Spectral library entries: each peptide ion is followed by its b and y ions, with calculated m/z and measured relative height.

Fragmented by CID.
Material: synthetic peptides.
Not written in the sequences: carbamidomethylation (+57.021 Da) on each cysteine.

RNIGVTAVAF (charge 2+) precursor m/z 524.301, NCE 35
166.086|17% "y1"
237.123|28% "y2"
336.192|4% "y3"
356.709|9% "b7++"
384.235|4% "b3"
406.243|46% "b8++"
407.229|14% "y4"
441.257|100% "b4"
508.277|16% "y5"
540.325|17% "b5"
641.373|4% "b6"
664.366|1% "y7"
712.410|14% "b7"
811.478|57% "b8"
882.516|25% "b9"

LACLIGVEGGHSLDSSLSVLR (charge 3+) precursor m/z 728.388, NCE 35
345.159|8% "b3"
387.271|5% "y3"
458.243|10% "b4"
474.303|8% "y4"
554.284|1% "b11++"
571.327|12% "b5"
587.388|5% "y5"
597.800|3% "b12++"
607.330|3% "y11++"
628.349|3% "b6"
635.841|2% "y12++"
654.342|5% "b13++"
664.352|13% "y13++"
674.420|3% "y6"
711.856|6% "b14++"
755.372|3% "b15++"
761.452|6% "y7"
778.407|14% "y15++"
798.888|3% "b16++"
806.918|100% "y16++"
855.430|5% "b17++"
856.460|5% "b8"
863.460|50% "y17++"
876.479|10% "y8"
898.946|4% "b18++"
913.481|2% "b9"
920.002|24% "y18++"
970.503|3% "b10"
989.563|2% "y9"
1000.018|30% "y19++"
1035.536|5% "y20++"
1076.595|2% "y10"

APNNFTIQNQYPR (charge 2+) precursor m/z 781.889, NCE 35
272.172|18% "y2"
283.140|1% "b3"
397.183|7% "b4"
435.235|28% "y3"
459.743|2% "y7++"
510.267|7% "y8++"
544.251|20% "b5"
563.294|12% "y4"
583.801|2% "y9++"
640.823|3% "y10++"
645.299|5% "b6"
677.337|46% "y5"
697.844|8% "y11++"
746.371|30% "y12++"
758.383|11% "b7"
805.395|75% "y6"
886.442|9% "b8"
918.479|44% "y7"
1000.485|3% "b9"
1019.527|100% "y8"
1128.543|10% "b10"
1166.595|27% "y9"
1280.638|15% "y10"
1291.607|14% "b11"
1388.659|1% "b12"
1394.681|11% "y11"

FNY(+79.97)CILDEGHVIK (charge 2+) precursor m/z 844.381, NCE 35
260.197|14% "y2"
262.119|5% "b2"
341.698|8% "y6++"
359.265|7% "y3"
399.211|23% "y7++"
455.753|7% "y8++"
496.324|25% "y4"
505.148|26% "b3"
512.295|5% "y9++"
553.346|34% "y5"
592.311|6% "y10++"
665.179|28% "b4"
682.388|79% "y6"
713.825|64% "y11++"
714.786|46% "b11++"
770.847|38% "y12++"
771.328|47% "b12++"
778.263|45% "b5"
797.415|100% "y7"
891.347|30% "b6"
910.499|98% "y8"
1006.374|47% "b7"
1023.583|40% "y9"
1135.417|15% "b8"
1183.614|30% "y10"
1192.438|9% "b9"
1329.497|13% "b10"
1426.644|13% "y11"
1428.565|21% "b11"
1540.687|5% "y12"
1541.649|36% "b12"

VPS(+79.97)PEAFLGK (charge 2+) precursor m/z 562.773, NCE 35
197.128|4% "b2"
204.134|3% "y2"
317.218|3% "y3"
364.127|9% "b3"
381.213|3% "y7++"
464.287|16% "y4"
513.239|100% "y9++"
535.324|8% "y5"
590.222|2% "b5"
661.259|2% "b6"
664.366|2% "y6"
761.419|19% "y7"
921.412|2% "b8"
928.418|4% "y8"
1025.470|1% "y9"

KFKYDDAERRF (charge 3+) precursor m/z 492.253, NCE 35
166.086|5% "y1"
239.648|12% "y3++"
276.171|4% "b2"
322.187|3% "y2"
339.688|90% "y5++"
397.201|42% "y6++"
399.195|2% "b6++"
404.266|3% "b3"
434.714|1% "b7++"
454.715|13% "y7++"
478.288|7% "y3"
536.246|13% "y8++"
600.294|80% "y9++"
655.336|2% "b10++"
673.828|100% "y10++"
678.368|5% "y5"
682.356|11% "b5"
793.395|2% "y6"
797.383|16% "b6"
997.463|2% "b8"

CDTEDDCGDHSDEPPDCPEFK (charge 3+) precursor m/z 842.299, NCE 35
276.065|10% "b2"
294.181|12% "y2"
340.657|9% "y5++"
377.113|12% "b3"
398.171|3% "y6++"
423.224|4% "y3"
446.697|6% "y7++"
495.223|75% "y8++"
506.155|10% "b4"
520.277|14% "y4"
559.745|2% "y9++"
603.177|14% "b10++"
617.258|4% "y10++"
621.182|13% "b5"
646.693|9% "b11++"
660.774|7% "y11++"
680.307|59% "y5"
704.207|19% "b12++"
729.304|27% "y12++"
736.209|14% "b6"
768.728|49% "b13++"
786.817|12% "y13++"
795.334|10% "y6"
815.328|27% "y14++"
817.254|20% "b14++"
865.781|1% "b15++"
892.387|38% "y7"
895.343|41% "y15++"
896.240|16% "b7"
923.294|20% "b16++"
953.261|54% "b8"
989.440|95% "y8"
1003.309|8% "b17++"
1010.370|91% "y17++"
1051.836|4% "b18++"
1068.288|8% "b9"
1074.891|57% "y18++"
1116.357|31% "b19++"
1118.482|26% "y9"
1125.415|100% "y19++"
1182.929|4% "y20++"
1205.347|3% "b10"
1233.509|7% "y10"
1292.379|2% "b11"
1320.541|6% "y11"
1407.406|3% "b12"
1457.600|2% "y12"
1536.449|38% "b13"
1572.627|2% "y13"

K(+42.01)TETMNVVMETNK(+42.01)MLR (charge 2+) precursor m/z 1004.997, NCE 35
288.203|1% "y2"
401.203|5% "b3"
419.243|10% "y3"
502.251|3% "b4"
538.759|3% "b9++"
589.349|8% "y4"
631.833|4% "y10++"
633.291|3% "b5"
653.805|1% "b11++"
688.855|3% "y11++"
703.392|23% "y5"
710.826|4% "b12++"
747.334|6% "b6"
804.440|33% "y6"
846.403|21% "b7"
869.420|5% "y14++"
917.941|2% "b15++"
933.482|37% "y7"
945.471|25% "b8"
1064.523|100% "y8"
1076.511|3% "b9"
1163.591|87% "y9"
1205.554|8% "b10"
1262.660|16% "y10"
1306.602|7% "b11"
1376.703|30% "y11"
1420.645|3% "b12"
1507.743|10% "y12"
1590.750|9% "b13"
1608.791|11% "y13"
1721.791|2% "b14"
1737.833|5% "y14"
1834.875|5% "b15"

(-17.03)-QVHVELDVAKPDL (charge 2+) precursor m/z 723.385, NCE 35
211.108|1% "b2"
247.129|4% "y2"
321.695|1% "y6++"
344.182|98% "y3"
345.184|20% "b6++"
348.167|46% "b3"
447.235|44% "b4"
452.232|1% "b8++"
472.277|42% "y4"
487.751|3% "b9++"
500.271|3% "y9++"
543.314|28% "y5"
551.798|3% "b10++"
576.278|54% "b5"
600.325|11% "b11++"
618.335|35% "y11++"
642.382|47% "y6"
657.838|74% "b12++"
667.869|22% "y12++"
689.362|49% "b6"
757.409|36% "y7"
804.389|85% "b7"
870.493|29% "y8"
903.457|68% "b8"
974.494|100% "b9"
999.536|59% "y9"
1098.604|22% "y10"
1102.589|97% "b10"

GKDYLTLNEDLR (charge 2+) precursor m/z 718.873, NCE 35
288.203|75% "y2"
301.151|9% "b3"
396.219|2% "b7++"
403.230|6% "y3"
464.214|21% "b4"
517.761|1% "b9++"
532.273|11% "y4"
568.801|1% "y9++"
575.275|2% "b10++"
577.298|30% "b5"
626.314|1% "y10++"
631.817|5% "b11++"
646.315|35% "y5"
678.346|16% "b6"
690.362|22% "y11++"
759.400|34% "y6"
791.430|15% "b7"
860.447|100% "y7"
905.473|4% "b8"
973.531|67% "y8"
1034.515|9% "b9"
1136.595|50% "y9"
1149.542|88% "b10"
1251.622|17% "y10"
1262.626|7% "b11"